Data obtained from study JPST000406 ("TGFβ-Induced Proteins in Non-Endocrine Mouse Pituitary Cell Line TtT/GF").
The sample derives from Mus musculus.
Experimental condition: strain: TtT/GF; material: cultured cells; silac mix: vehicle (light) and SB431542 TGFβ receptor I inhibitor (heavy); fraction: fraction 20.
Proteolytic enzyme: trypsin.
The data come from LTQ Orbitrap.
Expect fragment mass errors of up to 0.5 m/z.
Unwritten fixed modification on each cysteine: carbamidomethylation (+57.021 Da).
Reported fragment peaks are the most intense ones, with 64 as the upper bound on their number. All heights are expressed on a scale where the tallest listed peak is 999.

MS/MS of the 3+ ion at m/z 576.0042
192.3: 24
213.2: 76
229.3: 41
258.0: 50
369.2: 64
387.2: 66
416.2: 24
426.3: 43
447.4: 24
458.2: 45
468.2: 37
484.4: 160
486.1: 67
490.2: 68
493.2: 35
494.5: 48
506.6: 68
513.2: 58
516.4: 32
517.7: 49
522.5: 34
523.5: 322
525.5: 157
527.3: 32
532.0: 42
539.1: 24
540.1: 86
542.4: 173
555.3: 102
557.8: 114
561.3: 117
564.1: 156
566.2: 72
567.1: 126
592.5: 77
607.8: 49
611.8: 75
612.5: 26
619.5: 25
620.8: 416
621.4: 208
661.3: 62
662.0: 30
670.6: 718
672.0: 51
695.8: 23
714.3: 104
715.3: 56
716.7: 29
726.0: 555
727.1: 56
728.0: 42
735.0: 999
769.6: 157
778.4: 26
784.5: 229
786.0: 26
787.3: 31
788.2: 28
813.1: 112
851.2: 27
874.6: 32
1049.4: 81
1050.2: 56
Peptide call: TGVEVGK[+6.0201]PTHFTVLTK[+6.0201] (very strong)
Modified residues: a heavy SILAC label on K7 and a heavy SILAC label on K16
Precursor error: +2.5 ppm
Share of listed intensity explained: 62%
Bonds covered: 10 of 15
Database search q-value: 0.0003
Protein: Filamin-C (Flnc, Q8VHX6)
Organism: Mus musculus
Neutral mass: 1724.991 Da
Residues whose order the peaks leave open: G6-K7, P8-T9, T12-T15
Fragment annotation: 567.1 y5+, 714.3 y6+ +F, 851.2 y7+ +H, 1049.4 y9+ +PT, 620.8 y11++ +GK[+6.0201], 670.6 y12++ +V, 735.0 y13++ +E, 784.5 y14++ +V, 523.5 y14+++, 813.1 y15++ +G, 542.4 y15+++, 258.0 b3+ +TGV, 486.1 b5+ +EV, 506.6 b10++, 787.3 b15++, 726.0 y13-H2O++, 525.5 y9++ or b15+++, 715.3 y6+ isotope, 1050.2 y9+ isotope